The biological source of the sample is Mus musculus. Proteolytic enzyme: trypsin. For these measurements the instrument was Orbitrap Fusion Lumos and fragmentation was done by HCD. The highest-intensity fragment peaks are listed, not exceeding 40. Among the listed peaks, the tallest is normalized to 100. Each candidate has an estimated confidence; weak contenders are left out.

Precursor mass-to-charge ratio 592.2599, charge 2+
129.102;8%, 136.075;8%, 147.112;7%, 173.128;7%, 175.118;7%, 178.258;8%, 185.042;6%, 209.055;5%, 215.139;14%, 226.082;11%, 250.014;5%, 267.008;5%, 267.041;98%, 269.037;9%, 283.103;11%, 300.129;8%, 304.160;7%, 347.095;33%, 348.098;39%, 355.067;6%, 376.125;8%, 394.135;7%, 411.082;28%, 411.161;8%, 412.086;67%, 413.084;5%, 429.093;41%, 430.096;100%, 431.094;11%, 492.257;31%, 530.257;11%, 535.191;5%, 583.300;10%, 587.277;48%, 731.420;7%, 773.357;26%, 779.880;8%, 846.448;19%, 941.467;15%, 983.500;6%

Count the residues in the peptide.
Residue count: 10.

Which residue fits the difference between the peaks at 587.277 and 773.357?
A difference of 186.080 is observed; it matches tryptophan (W), residue mass 186.079.

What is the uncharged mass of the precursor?
A neutral mass of 1182.505 Da follows from (m/z − 1.00728) × 2.

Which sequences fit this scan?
{"(pyro)-QNGQWGPEER": "very high, 99%"}

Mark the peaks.
  175.118 y1
  209.055 b2-17
  226.082 b2
  283.103 b3
  304.160 y2
  394.135 b4-17
  411.161 b4
  530.257 y4
  587.277 y5
  773.357 y6

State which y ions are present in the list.
y1, y2, y4, y5 and y6.